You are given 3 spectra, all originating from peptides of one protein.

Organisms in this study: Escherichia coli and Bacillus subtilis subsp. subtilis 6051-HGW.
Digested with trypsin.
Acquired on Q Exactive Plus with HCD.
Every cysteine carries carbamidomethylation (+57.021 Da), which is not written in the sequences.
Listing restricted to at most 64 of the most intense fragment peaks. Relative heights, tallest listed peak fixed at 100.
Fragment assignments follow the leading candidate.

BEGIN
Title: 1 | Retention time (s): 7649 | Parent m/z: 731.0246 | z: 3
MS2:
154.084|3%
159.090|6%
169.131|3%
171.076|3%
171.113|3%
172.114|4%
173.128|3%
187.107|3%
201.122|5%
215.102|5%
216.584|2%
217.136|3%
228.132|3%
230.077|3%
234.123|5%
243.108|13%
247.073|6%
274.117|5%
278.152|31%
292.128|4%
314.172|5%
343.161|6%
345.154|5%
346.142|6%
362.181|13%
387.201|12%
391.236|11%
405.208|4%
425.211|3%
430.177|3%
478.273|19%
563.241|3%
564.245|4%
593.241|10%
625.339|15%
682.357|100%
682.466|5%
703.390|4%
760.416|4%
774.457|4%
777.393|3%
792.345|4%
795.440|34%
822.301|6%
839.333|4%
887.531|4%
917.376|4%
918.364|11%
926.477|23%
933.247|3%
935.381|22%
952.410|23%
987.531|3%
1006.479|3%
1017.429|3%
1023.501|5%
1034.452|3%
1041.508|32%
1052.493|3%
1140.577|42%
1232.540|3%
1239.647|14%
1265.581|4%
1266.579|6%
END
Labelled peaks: 278.15: y2, 391.24: y3, 478.27: y4, 625.34: y5, 682.36: y6, 795.44: y7, 926.48: y8, 1041.51: y9, 1140.58: y10, 1239.65: y11, 243.11: b3, 839.33: b8, 952.41: b9, 1265.58: b12, 1023.50: y9-18, 593.24: b6-17, 822.30: b8-17, 935.38: b9-17, 1034.45: b10-17, 171.11: internal LG, 173.13: internal SI-28, 187.11: internal VD-28, 201.12: internal SI, 215.10: internal VD, 228.13: internal NL, 230.08: internal DN, 247.07: internal DM, 274.12: internal GFS-18, 292.13: internal GFS, 314.17: internal VVD, 343.16: internal DNL, 346.14: internal VDM, 1266.58: b12 isotope
Hits:
1) GANFGYDNLVVDMLGFSIMK: 0.99

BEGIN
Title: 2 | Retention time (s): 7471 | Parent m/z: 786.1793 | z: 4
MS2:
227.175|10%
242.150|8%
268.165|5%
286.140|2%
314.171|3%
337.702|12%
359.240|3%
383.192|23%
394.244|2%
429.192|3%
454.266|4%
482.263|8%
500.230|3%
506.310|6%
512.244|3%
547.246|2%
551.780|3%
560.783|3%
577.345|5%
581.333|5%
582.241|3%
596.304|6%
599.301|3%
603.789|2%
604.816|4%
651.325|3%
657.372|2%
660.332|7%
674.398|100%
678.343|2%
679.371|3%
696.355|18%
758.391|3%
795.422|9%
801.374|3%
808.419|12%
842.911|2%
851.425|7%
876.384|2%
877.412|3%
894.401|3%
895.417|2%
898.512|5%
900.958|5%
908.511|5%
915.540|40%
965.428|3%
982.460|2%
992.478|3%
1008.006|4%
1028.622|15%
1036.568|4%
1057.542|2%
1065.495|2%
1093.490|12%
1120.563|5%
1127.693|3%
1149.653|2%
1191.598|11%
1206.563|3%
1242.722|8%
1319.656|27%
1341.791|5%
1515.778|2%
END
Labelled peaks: 359.24: y3, 506.31: y4, 577.35: y5, 674.40: y6, 337.70: y6^2+, 394.24: y7^2+, 915.54: y8, 1028.62: y9, 1127.69: y10, 1242.72: y11, 1341.79: y12, 227.18: b2, 679.37: b6, 808.42: b7, 1120.56: b10, 560.78: b10^2+, 1191.60: b11, 596.30: b11^2+, 1319.66: b12, 660.33: b12^2+, 1515.78: b14, 758.39: b14^2+, 851.43: b16^2+, 900.96: b17^2+, 1008.01: b19^2+, 1057.54: b20^2+, 657.37: y6-17, 898.51: y8-17, 551.78: b10-18^2+, 651.33: b12-18^2+, 842.91: b16-17^2+, 242.15: internal IQ, 268.17: internal PVA, 286.14: internal VAD, 314.17: internal DVV, 383.19: internal PVAD, 482.26: internal PVADV, 512.24: internal PSQAQ, 581.33: internal PVADVV
Hits:
1) IITDVHEPSQAQPVADVVDVIQLPAFLAR: 0.99

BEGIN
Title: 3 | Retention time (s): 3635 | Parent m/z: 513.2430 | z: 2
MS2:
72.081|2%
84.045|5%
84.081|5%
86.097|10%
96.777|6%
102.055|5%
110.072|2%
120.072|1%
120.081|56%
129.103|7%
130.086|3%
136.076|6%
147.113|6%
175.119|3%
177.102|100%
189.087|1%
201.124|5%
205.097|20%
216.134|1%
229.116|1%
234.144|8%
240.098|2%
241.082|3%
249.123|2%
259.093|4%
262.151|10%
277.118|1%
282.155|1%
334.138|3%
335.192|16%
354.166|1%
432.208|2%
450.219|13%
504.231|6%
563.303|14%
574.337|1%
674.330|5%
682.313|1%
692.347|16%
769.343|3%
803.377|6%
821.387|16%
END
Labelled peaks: 147.11: y1, 234.14: y2, 335.19: y3, 450.22: y4, 563.30: y5, 282.16: y5^2+, 692.35: y6, 821.39: y7, 205.10: b2, 334.14: b3, 129.10: y1-18, 130.09: y1-17, 216.13: y2-18, 432.21: y4-18, 674.33: y6-18, 803.38: y7-18, 177.10: a2, 189.09: internal TS, 201.12: internal LD-28, 229.12: internal LD, 241.08: internal EE-18, 249.12: internal FE-28, 259.09: internal EE, 277.12: internal FE, 84.05: immonium E-18, 84.08: immonium K-17, 86.10: immonium L/I, 102.06: immonium E, 120.08: immonium F
Hits:
1) GFEELDTSK: 0.99

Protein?
2-dehydro-3-deoxyphosphooctonate aldolase (kdsA, Q8XDE7, Escherichia coli).

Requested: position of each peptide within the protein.
IITDVHEPSQAQPVADVVDVIQLPAFLAR (92-120), GANFGYDNLVVDMLGFSIMK (169-188), GFEELDTSK (276-284).

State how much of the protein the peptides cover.
58 of 284 residues; coverage 20%.